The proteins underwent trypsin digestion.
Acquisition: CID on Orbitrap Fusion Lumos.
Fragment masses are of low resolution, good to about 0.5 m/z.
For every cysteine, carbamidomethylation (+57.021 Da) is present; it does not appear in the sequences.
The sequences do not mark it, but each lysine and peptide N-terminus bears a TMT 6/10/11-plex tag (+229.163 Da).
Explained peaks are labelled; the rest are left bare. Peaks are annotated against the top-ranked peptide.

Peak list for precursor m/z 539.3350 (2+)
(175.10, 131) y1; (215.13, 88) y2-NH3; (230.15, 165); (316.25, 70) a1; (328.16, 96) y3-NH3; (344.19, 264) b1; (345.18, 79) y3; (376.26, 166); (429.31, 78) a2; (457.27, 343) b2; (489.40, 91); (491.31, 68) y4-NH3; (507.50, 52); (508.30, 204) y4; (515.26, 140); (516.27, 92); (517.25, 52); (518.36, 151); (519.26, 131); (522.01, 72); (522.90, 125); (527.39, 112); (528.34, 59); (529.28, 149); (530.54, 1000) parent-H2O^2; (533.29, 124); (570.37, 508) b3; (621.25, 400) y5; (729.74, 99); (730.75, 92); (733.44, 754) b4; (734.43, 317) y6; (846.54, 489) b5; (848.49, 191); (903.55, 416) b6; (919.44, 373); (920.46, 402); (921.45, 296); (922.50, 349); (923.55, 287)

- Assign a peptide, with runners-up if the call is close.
  NLLYLGR (0.99)